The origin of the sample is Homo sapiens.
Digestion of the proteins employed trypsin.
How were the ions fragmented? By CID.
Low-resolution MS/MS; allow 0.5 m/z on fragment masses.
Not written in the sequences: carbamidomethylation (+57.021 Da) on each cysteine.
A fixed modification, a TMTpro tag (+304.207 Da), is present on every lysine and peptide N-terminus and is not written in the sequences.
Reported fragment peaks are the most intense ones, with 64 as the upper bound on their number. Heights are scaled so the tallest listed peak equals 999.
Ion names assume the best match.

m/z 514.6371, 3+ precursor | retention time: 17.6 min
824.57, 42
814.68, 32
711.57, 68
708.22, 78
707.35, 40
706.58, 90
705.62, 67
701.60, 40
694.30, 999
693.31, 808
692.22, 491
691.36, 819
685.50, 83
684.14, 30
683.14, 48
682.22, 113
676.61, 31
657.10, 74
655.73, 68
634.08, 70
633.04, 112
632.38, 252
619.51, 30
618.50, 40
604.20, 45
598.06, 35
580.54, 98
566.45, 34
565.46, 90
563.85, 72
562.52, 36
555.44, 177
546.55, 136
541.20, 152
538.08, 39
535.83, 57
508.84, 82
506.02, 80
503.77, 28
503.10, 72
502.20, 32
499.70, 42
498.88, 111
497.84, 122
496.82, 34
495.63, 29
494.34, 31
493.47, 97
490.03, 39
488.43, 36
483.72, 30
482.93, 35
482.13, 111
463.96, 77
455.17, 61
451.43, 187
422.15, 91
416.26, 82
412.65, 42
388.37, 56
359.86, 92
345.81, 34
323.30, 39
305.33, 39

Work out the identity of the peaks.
{"451.43": "y1 +K", "580.54": "y2 +E", "824.57": "y4 +LM", "541.20": "y6^2+ +QE", "359.86": "b3^2+ +RQE", "416.26": "b4^2+ +L", "482.13": "b5^2+ +M", "546.55": "b6^2+ +E", "693.31": "y3-H2O", "694.30": "y3-NH3", "508.84": "precursor-H2O^3+"}

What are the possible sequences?
RQELMEK [98%]

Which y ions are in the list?
y1, y2, y4 and y6.

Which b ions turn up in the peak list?
b3, b4, b5 and b6.

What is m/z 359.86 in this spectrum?
m/z 359.86 corresponds to b3^2+, i.e. the first 3 residues (RQE), charge 2+.

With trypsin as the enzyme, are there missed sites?
Missed cleavage count: 1; located after R1.